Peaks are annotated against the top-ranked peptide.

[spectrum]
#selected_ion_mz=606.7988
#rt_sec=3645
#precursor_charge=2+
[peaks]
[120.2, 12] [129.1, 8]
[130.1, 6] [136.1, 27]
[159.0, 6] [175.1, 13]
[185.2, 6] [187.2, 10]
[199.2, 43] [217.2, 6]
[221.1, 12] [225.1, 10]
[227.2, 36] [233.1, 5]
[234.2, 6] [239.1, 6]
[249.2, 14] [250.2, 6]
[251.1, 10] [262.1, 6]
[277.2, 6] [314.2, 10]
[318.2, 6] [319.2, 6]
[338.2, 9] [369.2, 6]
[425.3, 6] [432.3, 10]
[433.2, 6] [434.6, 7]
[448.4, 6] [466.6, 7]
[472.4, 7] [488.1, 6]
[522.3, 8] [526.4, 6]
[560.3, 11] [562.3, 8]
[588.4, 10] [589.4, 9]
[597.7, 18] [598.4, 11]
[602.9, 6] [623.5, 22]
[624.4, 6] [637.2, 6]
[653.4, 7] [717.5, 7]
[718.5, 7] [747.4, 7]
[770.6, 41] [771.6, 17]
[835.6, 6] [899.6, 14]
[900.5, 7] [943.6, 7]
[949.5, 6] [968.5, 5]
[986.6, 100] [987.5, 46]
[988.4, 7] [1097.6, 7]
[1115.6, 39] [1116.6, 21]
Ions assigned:
175.1 y1
338.2 y2
522.3 y4
623.5 y5
770.6 y6
899.6 y7
986.6 y8
1115.6 y9
227.2 b2
314.2 b3
968.5 y8-H2O
1097.6 y9-H2O
425.3 b4-H2O
199.2 a2
562.3 a5
597.7 p-H2O^2
120.2 imm F
136.1 imm Y
624.4 y5 isotope
771.6 y6 isotope
900.5 y7 isotope
987.5 y8 isotope
1116.6 y9 isotope
Likeliest peptide: PESEFTAIYR (very high)
Modifications: none
Chemical formula: C55H81N13O18
Explained intensity: 63%
Bonds covered: 8 of 9
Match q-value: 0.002
Residues the ladder does not order: A7-I8

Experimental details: Proteolysis: trypsin. Fragment spectra were generated by HCD and measured on Orbitrap Fusion. Expect fragment mass errors of up to 0.5 m/z.